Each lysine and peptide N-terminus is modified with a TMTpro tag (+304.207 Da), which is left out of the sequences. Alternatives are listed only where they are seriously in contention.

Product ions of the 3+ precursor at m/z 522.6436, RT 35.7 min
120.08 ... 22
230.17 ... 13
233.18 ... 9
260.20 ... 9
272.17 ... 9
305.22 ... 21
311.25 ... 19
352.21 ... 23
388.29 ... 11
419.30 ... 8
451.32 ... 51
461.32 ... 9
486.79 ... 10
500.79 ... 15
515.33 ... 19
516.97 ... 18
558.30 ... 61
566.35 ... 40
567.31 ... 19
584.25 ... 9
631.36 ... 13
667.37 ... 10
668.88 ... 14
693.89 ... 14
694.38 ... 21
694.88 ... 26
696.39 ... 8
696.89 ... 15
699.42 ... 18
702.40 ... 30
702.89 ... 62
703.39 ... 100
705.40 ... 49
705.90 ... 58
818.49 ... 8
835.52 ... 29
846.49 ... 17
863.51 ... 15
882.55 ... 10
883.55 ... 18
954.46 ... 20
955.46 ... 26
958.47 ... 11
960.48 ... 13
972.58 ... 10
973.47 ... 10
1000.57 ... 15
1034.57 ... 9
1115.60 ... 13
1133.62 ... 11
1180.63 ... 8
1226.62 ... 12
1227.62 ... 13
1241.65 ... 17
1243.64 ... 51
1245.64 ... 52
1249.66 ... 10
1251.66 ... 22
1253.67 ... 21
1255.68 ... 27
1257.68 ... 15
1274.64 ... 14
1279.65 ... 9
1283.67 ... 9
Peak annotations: 558.30 b7 2+ | 451.32 y1 | 566.35 y2 | 835.52 a5 | 352.21 y3 2+ | 120.08 immonium F | 305.22 tag ion | 515.33 b2-NH3 | 516.97 precursor-NH3 3+ | 699.42 b4-NH3 | 846.49 b5-NH3 | 1000.57 b6 | 863.51 b5 | 500.79 b6 2+ | 1115.60 b7 | 972.58 a6 | 461.32 b1 | 584.25 PSFHD internal | 1034.57 y6
Matches:
1. RAPSFHDK, 0.99
PTMs: only the fixed ones
Monoisotopic mass: 1564.8971 Da
Precursor error: +7.6 ppm
Matched intensity: 31%
Backbone bonds with an ion: 5 of 7
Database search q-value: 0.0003
Protein match: Cytochrome c oxidase subunit 7B, mitochondrial (Cox7b, P56393)
Location: 29-36
Organism: Mus musculus
Residues whose order the peaks leave open: P3-F5

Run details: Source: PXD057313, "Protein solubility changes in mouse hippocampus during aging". Organism: Mus musculus. Recorded for this sample: run type: fraction series; material: hippocampus; fraction: 1. Digestion was done with trypsin. Acquisition: HCD on Orbitrap Exploris 480.